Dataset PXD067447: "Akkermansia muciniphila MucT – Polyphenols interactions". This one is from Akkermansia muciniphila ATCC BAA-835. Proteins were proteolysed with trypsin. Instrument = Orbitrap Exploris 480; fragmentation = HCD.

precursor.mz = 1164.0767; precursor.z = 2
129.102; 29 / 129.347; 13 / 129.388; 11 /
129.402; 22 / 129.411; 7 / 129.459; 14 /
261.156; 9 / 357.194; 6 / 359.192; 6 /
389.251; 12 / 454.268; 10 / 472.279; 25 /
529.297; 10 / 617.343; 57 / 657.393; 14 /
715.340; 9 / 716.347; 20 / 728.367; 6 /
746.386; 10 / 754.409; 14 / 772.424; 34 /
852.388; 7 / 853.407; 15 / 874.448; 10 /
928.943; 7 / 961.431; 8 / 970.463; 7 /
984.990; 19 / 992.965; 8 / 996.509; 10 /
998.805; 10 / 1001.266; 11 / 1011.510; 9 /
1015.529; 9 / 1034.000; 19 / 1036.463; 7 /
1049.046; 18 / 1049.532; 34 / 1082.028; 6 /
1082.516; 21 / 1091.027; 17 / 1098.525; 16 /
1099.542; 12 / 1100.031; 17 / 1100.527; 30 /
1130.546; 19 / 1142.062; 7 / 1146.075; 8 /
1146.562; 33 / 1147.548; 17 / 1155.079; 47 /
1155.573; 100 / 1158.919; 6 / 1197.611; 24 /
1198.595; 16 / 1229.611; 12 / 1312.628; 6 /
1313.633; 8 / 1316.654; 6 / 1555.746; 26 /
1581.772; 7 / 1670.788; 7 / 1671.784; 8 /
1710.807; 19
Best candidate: TEKLGKDGWDVSHQEPMKNK (99%)
Modifications: none
Molecular formula: C100H159N29O33S
Error: +0.5 ppm
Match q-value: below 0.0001
From protein: Non-specific serine/threonine protein kinase (Amuc_1769, B2UMN1)
Taxon: Akkermansia muciniphila
Order taken from the database: T1-E2, G8-W9, P16-M17
Ions assigned: 129.10 -> y1-H2O; 261.16 -> y2; 357.19 -> int. PMK; 359.19 -> b3; 389.25 -> y3; 454.27 -> b4-H2O; 472.28 -> b4; 529.30 -> b5; 617.34 -> y5; 657.39 -> b6; 728.37 -> y6-H2O; 746.39 -> y6; 754.41 -> b7-H2O; 772.42 -> b7; 874.45 -> y7; 961.43 -> b17-NH3++; 984.99 -> y17++; 1011.51 -> y8; 1015.53 -> b9; 1034.00 -> b18++; 1049.05 -> y18++; 1082.03 -> b19-H2O++; 1082.52 -> b19-NH3++; 1091.03 -> b19++; 1098.53 -> y9; 1130.55 -> b10; 1155.08 -> precursor-H2O++; 1155.57 -> precursor-NH3++; 1197.61 -> y10; 1229.61 -> b11; 1312.63 -> y11; 1313.63 -> y11 M+1; 1316.65 -> b12; 1555.75 -> y13; 1581.77 -> b14; 1670.79 -> y14; 1671.78 -> y14 M+1; 1710.81 -> b15